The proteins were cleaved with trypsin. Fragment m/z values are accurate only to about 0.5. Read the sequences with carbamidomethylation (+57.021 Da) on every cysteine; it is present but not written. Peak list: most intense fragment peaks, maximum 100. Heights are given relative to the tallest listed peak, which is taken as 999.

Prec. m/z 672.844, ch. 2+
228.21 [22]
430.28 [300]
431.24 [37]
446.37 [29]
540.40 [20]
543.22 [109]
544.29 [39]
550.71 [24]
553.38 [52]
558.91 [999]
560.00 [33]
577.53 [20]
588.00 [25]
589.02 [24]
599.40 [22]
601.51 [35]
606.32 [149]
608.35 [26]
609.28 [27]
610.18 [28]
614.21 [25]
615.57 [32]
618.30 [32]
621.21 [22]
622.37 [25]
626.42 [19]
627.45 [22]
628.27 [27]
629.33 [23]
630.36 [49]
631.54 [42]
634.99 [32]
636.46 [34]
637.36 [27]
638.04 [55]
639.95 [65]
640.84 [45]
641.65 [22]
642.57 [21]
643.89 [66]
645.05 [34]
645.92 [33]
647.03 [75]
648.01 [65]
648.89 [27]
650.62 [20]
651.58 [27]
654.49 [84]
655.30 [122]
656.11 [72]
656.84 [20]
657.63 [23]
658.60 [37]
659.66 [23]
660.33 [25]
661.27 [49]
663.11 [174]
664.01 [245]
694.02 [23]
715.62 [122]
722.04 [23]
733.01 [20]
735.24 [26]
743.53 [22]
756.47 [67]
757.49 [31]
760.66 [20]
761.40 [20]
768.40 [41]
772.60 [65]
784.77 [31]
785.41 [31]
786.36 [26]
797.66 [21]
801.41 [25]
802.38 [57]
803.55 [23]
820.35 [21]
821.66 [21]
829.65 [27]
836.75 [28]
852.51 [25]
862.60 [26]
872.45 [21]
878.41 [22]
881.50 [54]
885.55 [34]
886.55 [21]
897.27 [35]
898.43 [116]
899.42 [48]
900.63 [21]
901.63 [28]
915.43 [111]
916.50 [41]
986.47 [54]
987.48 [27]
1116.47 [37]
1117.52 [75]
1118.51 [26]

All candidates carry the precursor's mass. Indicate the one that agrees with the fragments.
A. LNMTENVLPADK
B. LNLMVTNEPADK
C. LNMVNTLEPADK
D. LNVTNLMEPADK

A, LNMTENVLPADK. Count the b and y ions that match: 12 for A, 6 for B, 7 for C and 8 for D.

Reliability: very strong, 99%
Peak annotations: 430.28: y4; 431.24: y4 isotope; 543.22: y5; 544.29: y5 isotope; 558.91: y10^2+; 664.01: precursor-H2O^2+; 756.47: y7; 757.49: y7 isotope; 785.41: b7-NH3; 802.38: b7; 803.55: b7 isotope; 898.43: b8-NH3; 899.42: b8-NH3 isotope; 915.43: b8; 916.50: b8 isotope; 986.47: y9; 987.48: y9 isotope; 1117.52: y10; 1118.51: y10 isotope